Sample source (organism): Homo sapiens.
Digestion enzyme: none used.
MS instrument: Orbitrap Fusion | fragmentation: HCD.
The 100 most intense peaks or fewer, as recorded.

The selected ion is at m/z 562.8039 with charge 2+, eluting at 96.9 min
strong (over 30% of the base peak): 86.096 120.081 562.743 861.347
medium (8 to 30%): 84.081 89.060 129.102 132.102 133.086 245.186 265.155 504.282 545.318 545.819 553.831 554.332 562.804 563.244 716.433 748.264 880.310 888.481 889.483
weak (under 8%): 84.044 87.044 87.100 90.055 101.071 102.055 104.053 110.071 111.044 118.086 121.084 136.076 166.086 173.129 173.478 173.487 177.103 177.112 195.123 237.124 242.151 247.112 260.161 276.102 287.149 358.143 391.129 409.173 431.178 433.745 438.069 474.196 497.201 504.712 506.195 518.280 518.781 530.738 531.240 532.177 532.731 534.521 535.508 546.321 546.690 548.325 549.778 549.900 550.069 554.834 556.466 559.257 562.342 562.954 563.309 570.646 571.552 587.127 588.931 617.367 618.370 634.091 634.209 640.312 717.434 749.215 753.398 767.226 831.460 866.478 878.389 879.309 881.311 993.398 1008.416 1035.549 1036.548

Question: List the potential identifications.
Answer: KLFDLVDGFA
Assignment confidence: 0.99

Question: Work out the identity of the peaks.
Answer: 90.055 (y1), 237.124 (y2), 409.173 (y4), 504.282 (b4), 617.367 (b5), 716.433 (b6), 831.460 (b7), 888.481 (b8), 1035.549 (b9), 518.280 (b9(2+)), 562.804 (prec(2+)), 84.081 (imm. K-NH3), 86.096 (imm. L/I), 120.081 (imm. F), 87.100 (imm. L/I iso1), 121.084 (imm. F iso1), 518.781 (b9(2+) iso1), 563.309 (prec(2+) iso1), 618.370 (b5 iso1), 717.434 (b6 iso1), 889.483 (b8 iso1), 1036.548 (b9 iso1)
Probable second peptide in the scan: M[+15.9949]QDPMEIFV (2+), giving 118.086 (y1), 265.155 (y2), 276.102 (b2), 391.129 (b3), 748.264 (b6), 861.347 (b7), 1008.416 (b8)